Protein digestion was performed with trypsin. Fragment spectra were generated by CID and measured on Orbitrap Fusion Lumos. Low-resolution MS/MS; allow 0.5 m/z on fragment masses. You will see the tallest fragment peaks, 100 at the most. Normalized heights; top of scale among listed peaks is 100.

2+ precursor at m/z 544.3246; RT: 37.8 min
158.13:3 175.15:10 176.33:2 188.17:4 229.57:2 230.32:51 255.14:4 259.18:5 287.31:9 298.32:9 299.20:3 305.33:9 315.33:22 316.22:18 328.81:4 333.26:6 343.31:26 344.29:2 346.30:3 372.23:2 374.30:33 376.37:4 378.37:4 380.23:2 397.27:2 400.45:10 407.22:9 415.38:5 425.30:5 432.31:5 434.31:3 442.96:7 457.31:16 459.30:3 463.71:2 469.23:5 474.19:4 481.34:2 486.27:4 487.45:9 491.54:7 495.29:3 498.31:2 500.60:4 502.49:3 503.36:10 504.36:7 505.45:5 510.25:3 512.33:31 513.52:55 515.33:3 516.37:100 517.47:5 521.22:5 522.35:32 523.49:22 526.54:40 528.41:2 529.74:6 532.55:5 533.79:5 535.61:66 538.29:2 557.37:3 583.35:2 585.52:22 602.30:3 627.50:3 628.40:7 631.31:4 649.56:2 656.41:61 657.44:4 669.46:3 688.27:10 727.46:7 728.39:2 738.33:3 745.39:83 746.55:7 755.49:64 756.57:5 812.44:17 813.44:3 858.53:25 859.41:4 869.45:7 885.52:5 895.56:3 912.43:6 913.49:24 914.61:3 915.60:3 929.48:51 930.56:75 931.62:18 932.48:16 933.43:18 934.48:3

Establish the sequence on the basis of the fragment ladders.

Neutral precursor mass: 1086.635 Da, from m/z 544.3246 at charge 2+.

y ladder as read from the C-terminus, with water plus a proton (19.018) as the base:
y1 175.15: +156.13 = R
y3 333.26: +158.11 = possibly A + S, or G + T (order not shown)
y4 432.31: +99.05 = V
y5 503.36: +71.05 = A
y6 631.31: +127.95 = Q
y7 688.27: +56.96 = G
y8 745.39: +57.12 = G
Intact peptide (MH+) less the final y ion: 342.25 = L/I with the terminal +229.16

The b series goes from the N-terminus, and its starting value is a proton (1.007):
b1 343.31: +342.30 = L/I with the terminal +229.16
b2 400.45: +57.14 = G
b3 457.31: +56.86 = G
b4 585.52: +128.21 = Q
b5 656.41: +70.89 = A
b6 755.49: +99.08 = V
b7 812.44: +56.95 = G
b8 913.49: +101.05 = T
Spacing between the final b ion and MH+ minus water: 156.14 = R

The sequence assigned to this spectrum is [TMT6plex]-LGGQAVGTR, and its computed mass is 1086.635 Da. Telling L from I takes more than these masses.

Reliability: 0.99
Fragment matches: {"y1-NH3+": 158.13, "y1+": 175.15, "y2-NH3+": 259.18, "a1+": 315.33, "y3+": 333.26, "b1+": 343.31, "a2+": 372.23, "b2+": 400.45, "y4+": 432.31, "b3+": 457.31, "y5-NH3+": 486.27, "y5+": 503.36, "precursor-H2O++": 535.61, "b4+": 585.52, "y6+": 631.31, "b5+": 656.41, "b5+ iso1": 657.44, "y7+": 688.27, "y8+": 745.39, "y8+ iso1": 746.55, "b6+": 755.49, "b6+ iso1": 756.57, "b7+": 812.44, "b7+ iso1": 813.44, "b8-H2O+": 895.56, "b8+": 913.49, "b8+ iso1": 914.61}